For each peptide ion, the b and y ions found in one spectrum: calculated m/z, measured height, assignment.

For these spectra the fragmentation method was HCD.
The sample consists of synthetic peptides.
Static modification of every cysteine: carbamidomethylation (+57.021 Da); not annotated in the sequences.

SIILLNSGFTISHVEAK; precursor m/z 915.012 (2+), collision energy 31
147.113 7 y1
201.123 43 b2
218.150 13 y2
314.207 100 b3
347.193 10 y3
427.292 57 b4
446.261 7 y4
540.376 11 b5
583.320 13 y5
588.306 2 y11++
645.328 12 y12++
654.419 2 b6
670.352 26 y6
701.870 13 y13++
758.412 24 y14++
783.436 11 y7
806.441 7 b15++
814.954 18 y15++
884.484 16 y8
1031.552 11 y9
1088.573 33 y10
1175.605 42 y11
1289.648 83 y12
1402.733 38 y13
1515.817 17 y14
1611.874 2 b15

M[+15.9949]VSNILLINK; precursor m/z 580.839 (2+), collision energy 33
147.113 19 y1
247.111 54 b2
261.156 87 y2
334.143 16 b3
374.240 54 y3
448.186 9 b4
487.324 54 y4
561.270 23 b5
600.408 52 y5
674.354 9 b6
713.492 16 y6
787.438 4 b7
827.535 22 y7
900.522 6 b8
914.567 100 y8
1013.635 12 y9

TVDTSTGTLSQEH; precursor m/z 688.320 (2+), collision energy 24
156.077 5 y1
201.123 58 b2
285.119 3 y2
316.150 30 b3
413.178 7 y3
417.198 18 b4
500.210 26 y4
504.230 8 b5
588.262 13 y11++
605.278 3 b6
613.294 14 y5
714.342 14 y6
771.363 47 y7
872.411 38 y8
959.443 32 y9
1060.491 24 y10
1175.517 100 y11

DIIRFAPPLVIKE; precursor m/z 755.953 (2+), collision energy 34
148.060 7 y1
229.118 4 b2
276.155 100 y2
342.202 2 b3
358.708 15 b6++
389.239 26 y3
407.235 76 b7++
455.761 50 b8++
488.308 6 y4
498.303 10 b4
512.303 13 b9++
561.837 12 b10++
585.356 1 y10++
601.392 1 y5
618.379 1 b11++
645.372 3 b5
698.440 5 y12++
698.445 5 y6
716.409 42 b6
795.497 10 y7
813.462 4 b7
866.535 1 y8
1013.603 1 y9
1023.599 67 b9
1122.667 79 b10
1235.751 42 b11

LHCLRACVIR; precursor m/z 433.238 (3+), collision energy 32
175.119 16 y1
251.150 16 b2
274.155 1 y4++
288.203 2 y2
387.271 2 y3
387.724 2 y6++
411.181 2 b3
444.266 17 y7++
505.755 1 b8++
524.281 100 y8++
547.302 6 y4
592.811 33 y9++
618.339 7 y5

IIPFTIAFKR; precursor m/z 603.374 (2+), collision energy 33
175.119 5 y1
227.175 9 b2
303.214 1 y2
317.705 1 y5++
324.228 1 b3
368.229 2 y6++
441.763 4 y7++
450.282 3 y3
490.290 100 y8++
521.319 11 y4
546.832 3 y9++
634.404 9 y5
735.451 30 y6
882.520 12 y7
979.572 46 y8
1092.656 1 y9